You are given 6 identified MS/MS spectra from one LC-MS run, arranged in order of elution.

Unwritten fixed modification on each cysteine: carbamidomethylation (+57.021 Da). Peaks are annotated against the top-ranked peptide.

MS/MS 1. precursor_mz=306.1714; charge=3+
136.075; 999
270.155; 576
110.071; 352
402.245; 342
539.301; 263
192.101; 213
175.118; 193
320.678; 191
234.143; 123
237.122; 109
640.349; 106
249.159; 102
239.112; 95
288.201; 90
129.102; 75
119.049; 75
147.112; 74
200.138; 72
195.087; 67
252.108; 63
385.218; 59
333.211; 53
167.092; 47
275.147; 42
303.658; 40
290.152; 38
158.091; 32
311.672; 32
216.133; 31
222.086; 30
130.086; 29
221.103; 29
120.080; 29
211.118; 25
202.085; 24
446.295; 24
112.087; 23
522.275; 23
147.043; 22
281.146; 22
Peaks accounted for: 175.118 (y1+); 288.201 (y2+); 402.245 (y3+); 539.301 (y4+); 270.155 (y4++); 640.349 (y5+); 320.678 (y5++); 158.091 (y1-NH3+); 385.218 (y3-NH3+); 522.275 (y4-NH3+); 311.672 (y5-H2O++); 249.159 (a2+); 211.118 (internal-TH-CO); 221.103 (internal-TH-H2O); 239.112 (internal-TH); 252.108 (internal-HN); 110.071 (imm. H); 112.087 (imm. R-NH3); 136.075 (imm. Y)
ID: LYTHNIR
Chance of being right: 99%
Modified residues: none | Formula: C41H65N13O11 | Precursor mass error: -0.3 ppm | Share of listed intensity explained: 74% | Neutral mass: 915.492 Da

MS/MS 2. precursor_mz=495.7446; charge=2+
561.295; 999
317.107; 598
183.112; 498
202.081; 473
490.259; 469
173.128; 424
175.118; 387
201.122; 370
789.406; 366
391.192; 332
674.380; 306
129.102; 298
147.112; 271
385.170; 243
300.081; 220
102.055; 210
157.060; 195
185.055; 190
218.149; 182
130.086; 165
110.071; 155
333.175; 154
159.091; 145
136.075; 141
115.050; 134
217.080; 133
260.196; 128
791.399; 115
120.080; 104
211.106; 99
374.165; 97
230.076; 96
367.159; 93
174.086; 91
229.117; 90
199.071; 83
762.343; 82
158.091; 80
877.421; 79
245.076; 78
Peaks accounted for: 175.118 (y1+); 391.192 (y3+); 490.259 (y4+); 561.295 (y5+); 674.380 (y6+); 789.406 (y7+); 202.081 (b2+); 317.107 (b3+); 158.091 (y1-NH3+); 374.165 (y3-NH3+); 185.055 (b2-NH3+); 300.081 (b3-NH3+); 174.086 (a2+); 199.071 (internal-SE-H2O); 201.122 (internal-DL-CO); 217.080 (internal-SE); 229.117 (internal-DL); 230.076 (internal-ND); 102.055 (imm. E)
ID: SNDLAVSER
Chance of being right: 99%
Modified residues: none | Formula: C39H67N13O17 | Precursor mass error: -3.2 ppm | Share of listed intensity explained: 60% | Neutral mass: 989.475 Da

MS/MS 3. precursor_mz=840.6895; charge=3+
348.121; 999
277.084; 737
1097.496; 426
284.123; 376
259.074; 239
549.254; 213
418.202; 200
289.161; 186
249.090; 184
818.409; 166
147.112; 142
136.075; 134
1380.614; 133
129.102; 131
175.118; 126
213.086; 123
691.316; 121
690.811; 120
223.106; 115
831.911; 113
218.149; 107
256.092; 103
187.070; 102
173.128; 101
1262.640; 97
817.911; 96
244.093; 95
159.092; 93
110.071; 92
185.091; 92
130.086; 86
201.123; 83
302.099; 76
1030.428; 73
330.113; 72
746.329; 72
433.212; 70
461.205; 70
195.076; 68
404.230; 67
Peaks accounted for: 147.112 (y1+); 218.149 (y2+); 404.230 (y3+); 1097.496 (y10+); 549.254 (y10++); 1380.614 (y13+); 690.811 (y13++); 1030.428 (y19++); 277.084 (b2+); 348.121 (b3+); 461.205 (b4+); 129.102 (y1-H2O+); 130.086 (y1-NH3+); 201.123 (y2-NH3+); 746.329 (y14-NH3++); 213.086 (b2-CH4SO+); 259.074 (b2-H2O+); 284.123 (b3-CH4SO+); 330.113 (b3-H2O+); 249.090 (a2+); 433.212 (a4+); 187.070 (internal-GE); 244.093 (internal-DQ); 302.099 (internal-GED); 110.071 (imm. H); 136.075 (imm. Y); 159.092 (imm. W); 691.316 (y13++ iso1)
ID: M[Oxidation]EAISYGEDQPADPGHDESAWAK
Chance of being right: 90%
Modified residues: oxidation on M1 | Formula: C107H154N28O41S | Precursor mass error: -3.2 ppm | Share of listed intensity explained: 78% | Neutral mass: 2519.047 Da

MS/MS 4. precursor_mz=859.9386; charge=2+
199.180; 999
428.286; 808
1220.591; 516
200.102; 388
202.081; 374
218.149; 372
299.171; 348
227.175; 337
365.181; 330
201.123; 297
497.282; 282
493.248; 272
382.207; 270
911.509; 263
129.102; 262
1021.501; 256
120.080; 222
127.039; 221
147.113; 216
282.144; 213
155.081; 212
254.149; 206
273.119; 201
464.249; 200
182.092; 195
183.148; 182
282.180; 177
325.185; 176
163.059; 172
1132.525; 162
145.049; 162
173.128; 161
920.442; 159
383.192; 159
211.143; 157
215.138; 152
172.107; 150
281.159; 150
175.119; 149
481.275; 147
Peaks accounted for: 175.119 (y1+); 493.248 (y4+); 920.442 (y8+); 1021.501 (y9+); 1220.591 (y11+); 200.102 (b2+); 299.171 (b3+); 1132.525 (y10-NH3+); 182.092 (b2-H2O+); 281.159 (b3-H2O+); 282.144 (b3-NH3+); 382.207 (b4-H2O+); 383.192 (b4-NH3+); 481.275 (b5-H2O+); 172.107 (a2+); 120.080 (imm. F)
ID: QAVTVAQTAEQVGFNR
Chance of being right: 90%
Modified residues: none | Formula: C73H119N23O25 | Precursor mass error: -7.0 ppm | Share of listed intensity explained: 35% | Neutral mass: 1717.863 Da

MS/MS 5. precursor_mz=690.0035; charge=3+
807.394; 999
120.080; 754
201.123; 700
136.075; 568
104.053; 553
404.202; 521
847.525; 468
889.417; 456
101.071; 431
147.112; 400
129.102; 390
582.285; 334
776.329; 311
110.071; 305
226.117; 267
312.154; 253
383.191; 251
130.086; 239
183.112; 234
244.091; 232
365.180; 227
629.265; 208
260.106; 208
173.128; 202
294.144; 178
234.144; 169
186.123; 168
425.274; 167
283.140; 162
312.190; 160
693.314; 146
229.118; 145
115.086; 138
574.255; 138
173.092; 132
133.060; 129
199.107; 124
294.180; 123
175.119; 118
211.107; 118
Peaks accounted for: 147.112 (y1+); 234.144 (y2+); 582.285 (y5+); 807.394 (y7+); 404.202 (y7++); 629.265 (b6+); 776.329 (b7+); 889.417 (b8+); 129.102 (y1-H2O+); 130.086 (y1-NH3+); 173.092 (y3-NH3++); 693.314 (y6-NH3+); 226.117 (internal-PQ); 260.106 (internal-MQ); 283.140 (internal-PQG); 101.071 (imm. Q); 104.053 (imm. M); 110.071 (imm. H); 120.080 (imm. F); 136.075 (imm. Y)
ID: SAFAHDFIMQLPQGYQSK
Chance of being right: 90%
Modified residues: none | Formula: C94H138N24O27S | Precursor mass error: +0.1 ppm | Share of listed intensity explained: 64% | Neutral mass: 2066.989 Da

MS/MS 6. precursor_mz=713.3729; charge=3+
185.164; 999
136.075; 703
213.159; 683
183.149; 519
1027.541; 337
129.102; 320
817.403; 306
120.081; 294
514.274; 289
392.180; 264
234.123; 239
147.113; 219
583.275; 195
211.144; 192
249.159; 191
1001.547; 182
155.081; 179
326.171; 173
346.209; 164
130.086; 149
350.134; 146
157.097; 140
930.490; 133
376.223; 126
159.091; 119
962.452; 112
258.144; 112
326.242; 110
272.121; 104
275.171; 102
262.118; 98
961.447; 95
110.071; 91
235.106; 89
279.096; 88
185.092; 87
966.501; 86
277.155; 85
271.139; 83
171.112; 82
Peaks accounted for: 147.113 (y1+); 275.171 (y2+); 346.209 (y3+); 817.403 (y7+); 930.490 (y8+); 1027.541 (y9+); 514.274 (y9++); 213.159 (b2+); 376.223 (b3+); 129.102 (y1-H2O+); 130.086 (y1-NH3+); 258.144 (y2-NH3+); 185.164 (a2+); 171.112 (internal-VA); 183.149 (internal-PI-CO); 211.144 (internal-PI); 235.106 (internal-YA); 249.159 (internal-YL-CO); 277.155 (internal-YL); 279.096 (internal-DY); 326.171 (internal-PID); 350.134 (internal-DYA); 392.180 (internal-YLD); 583.275 (internal-PIDEQ); 136.075 (imm. Y)
ID: LVYLDYAATTPIDEQVAQK
Chance of being right: 90%
Modified residues: none | Formula: C97H152N22O32 | Precursor mass error: +1.2 ppm | Share of listed intensity explained: 77% | Neutral mass: 2137.097 Da

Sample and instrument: The proteins had been digested by trypsin. Setup: Q Exactive, HCD.